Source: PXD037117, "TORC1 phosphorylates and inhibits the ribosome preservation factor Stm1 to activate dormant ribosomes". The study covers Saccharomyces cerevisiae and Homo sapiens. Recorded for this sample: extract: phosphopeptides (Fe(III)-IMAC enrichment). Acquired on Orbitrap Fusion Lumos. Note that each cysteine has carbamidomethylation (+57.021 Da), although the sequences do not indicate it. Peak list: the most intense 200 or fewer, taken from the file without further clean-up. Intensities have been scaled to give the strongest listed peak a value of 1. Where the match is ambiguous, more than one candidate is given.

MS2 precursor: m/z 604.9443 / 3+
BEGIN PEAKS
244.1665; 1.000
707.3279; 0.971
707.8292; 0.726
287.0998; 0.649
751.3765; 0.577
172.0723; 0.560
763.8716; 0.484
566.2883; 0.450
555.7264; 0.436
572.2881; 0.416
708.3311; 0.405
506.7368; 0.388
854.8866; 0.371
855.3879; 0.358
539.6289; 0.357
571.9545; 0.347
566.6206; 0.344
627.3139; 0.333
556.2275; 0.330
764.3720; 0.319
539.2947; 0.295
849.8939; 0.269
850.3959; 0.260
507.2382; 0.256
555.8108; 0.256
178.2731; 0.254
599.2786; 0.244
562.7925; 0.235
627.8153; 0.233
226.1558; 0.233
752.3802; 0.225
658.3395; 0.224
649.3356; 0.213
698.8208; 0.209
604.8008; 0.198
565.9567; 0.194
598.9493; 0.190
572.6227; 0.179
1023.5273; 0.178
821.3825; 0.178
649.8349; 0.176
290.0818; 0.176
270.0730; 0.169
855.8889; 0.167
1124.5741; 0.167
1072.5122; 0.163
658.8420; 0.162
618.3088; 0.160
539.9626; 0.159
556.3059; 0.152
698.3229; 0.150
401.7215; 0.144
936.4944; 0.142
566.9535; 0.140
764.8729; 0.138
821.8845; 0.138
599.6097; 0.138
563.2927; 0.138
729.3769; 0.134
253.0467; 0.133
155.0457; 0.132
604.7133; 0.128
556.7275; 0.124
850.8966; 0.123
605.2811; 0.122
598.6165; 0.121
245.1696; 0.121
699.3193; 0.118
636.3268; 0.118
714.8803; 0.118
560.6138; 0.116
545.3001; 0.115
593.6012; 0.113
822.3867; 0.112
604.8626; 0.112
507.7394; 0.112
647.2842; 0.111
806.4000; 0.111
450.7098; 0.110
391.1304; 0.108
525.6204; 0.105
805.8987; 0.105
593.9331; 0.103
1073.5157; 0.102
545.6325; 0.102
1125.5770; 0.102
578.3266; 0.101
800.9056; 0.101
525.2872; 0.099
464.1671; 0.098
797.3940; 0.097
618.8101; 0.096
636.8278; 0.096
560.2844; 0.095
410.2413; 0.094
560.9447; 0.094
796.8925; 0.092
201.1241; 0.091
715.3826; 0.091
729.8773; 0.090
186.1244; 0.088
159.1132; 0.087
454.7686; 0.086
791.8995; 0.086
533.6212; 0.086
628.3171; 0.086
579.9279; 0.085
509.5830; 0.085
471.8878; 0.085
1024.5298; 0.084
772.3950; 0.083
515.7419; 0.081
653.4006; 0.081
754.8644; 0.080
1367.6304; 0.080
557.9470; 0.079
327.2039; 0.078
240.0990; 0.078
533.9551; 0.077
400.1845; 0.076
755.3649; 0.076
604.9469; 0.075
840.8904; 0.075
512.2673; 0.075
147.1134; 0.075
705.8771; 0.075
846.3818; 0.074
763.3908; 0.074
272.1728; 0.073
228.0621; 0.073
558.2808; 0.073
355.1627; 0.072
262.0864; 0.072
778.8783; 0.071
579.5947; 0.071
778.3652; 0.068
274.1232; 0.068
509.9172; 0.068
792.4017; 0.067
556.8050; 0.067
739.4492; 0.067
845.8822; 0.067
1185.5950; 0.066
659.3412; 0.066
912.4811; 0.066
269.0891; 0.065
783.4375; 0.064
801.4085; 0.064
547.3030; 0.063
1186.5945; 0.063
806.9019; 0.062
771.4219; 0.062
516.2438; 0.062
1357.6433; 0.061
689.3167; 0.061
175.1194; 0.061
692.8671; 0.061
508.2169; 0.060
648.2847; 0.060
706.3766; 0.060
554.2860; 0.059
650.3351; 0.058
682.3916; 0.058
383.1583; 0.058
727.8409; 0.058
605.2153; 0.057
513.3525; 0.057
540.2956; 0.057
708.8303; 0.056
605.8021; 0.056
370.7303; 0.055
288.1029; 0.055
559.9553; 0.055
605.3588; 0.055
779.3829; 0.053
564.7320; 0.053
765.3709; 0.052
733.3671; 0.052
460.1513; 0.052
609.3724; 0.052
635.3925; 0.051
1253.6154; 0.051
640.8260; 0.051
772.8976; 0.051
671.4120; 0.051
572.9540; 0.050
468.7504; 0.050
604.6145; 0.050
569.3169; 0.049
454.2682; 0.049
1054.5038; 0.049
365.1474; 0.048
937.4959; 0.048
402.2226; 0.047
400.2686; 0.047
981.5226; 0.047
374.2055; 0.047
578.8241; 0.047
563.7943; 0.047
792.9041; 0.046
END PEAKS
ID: NGDICETSGKPKTT(+79.97)PK (strong, 90%) / NGDICETSGKPKT(+79.97)TPK (very weak, 10%)
Modified residues: phosphorylation on T14
Monoisotopic mass: 1811.8125 Da
Explained intensity: 52%
Backbone bonds with an ion: 11 of 15
Residues whose order the peaks leave open: G9-K10, P11-T14
Fragment annotation (first sequence): y1 = 147.1134; b2-NH3 = 155.0457; b2 = 172.0723; int GK = 186.1244; y2-H2O = 226.1558; y2 = 244.1665; y2 13C = 245.1696; int CE-CO = 262.0864; b3-H2O = 269.0891; b3-NH3 = 270.0730; int IC = 274.1232; b3 = 287.0998; b3 13C = 288.1029; int CE = 290.0818; y3-H3PO4 = 327.2039; int TSGK = 374.2055; b4-NH3 = 383.1583; int CET = 391.1304; b4 = 400.1845; y8++ = 468.7504; y4-H2O = 508.2169; y13+++ = 509.5830; y13+++ 13C = 509.9172; y9++ = 512.2673; y10++ = 562.7925; y10++ 13C = 563.2927; y10++ 13C2 = 563.7943; parent-H3PO4+++ = 572.2881; parent-H3PO4+++ 13C = 572.6227; parent-H3PO4+++ 13C2 = 572.9540; y11-H3PO4++ = 578.3266; y11-H3PO4++ 13C = 578.8241; parent-H2O+++ = 598.9493; parent-H2O+++ 13C = 599.2786; parent-H2O+++ 13C2 = 599.6097; parent+++ = 604.9469; parent+++ 13C = 605.2811; y11-H2O++ = 618.3088; y11-H2O++ 13C = 618.8101; y11++ = 627.3139; y11++ 13C = 627.8153; y11++ 13C2 = 628.3171; y6-H3PO4 = 653.4006; y12-H3PO4++ = 658.3395; y12-H3PO4++ 13C = 658.8420; y12-H3PO4++ 13C2 = 659.3412; y12-H2O++ = 698.3229; y12-NH3++ = 698.8208; y12-NH3++ 13C = 699.3193; y12++ = 707.3279; y12++ 13C = 707.8292; y12++ 13C2 = 708.3311; y12++ 13C3 = 708.8303; y13-H3PO4++ = 714.8803; y13-H3PO4++ 13C = 715.3826; y6-H2O = 733.3671; y6 = 751.3765; y6 13C = 752.3802; y13-H2O++ = 754.8644; y13-H2O++ 13C = 755.3649; y13++ = 763.8716; y13++ 13C = 764.3720; y13++ 13C2 = 764.8729; y13++ 13C3 = 765.3709; y14-H3PO4++ = 772.3950; y14-H3PO4++ 13C = 772.8976; y15-H3PO4++ = 800.9056; y15-H3PO4++ 13C = 801.4085; y14++ = 821.3825; y14++ 13C = 821.8845; y14++ 13C2 = 822.3867; y15-H2O++ = 840.8904; y15++ = 849.8939; y15++ 13C = 850.3959; y15++ 13C2 = 850.8966; y8 = 936.4944; y8 13C = 937.4959; y9 = 1023.5273; y9 13C = 1024.5298; y10 = 1124.5741; y10 13C = 1125.5770; y11 = 1253.6154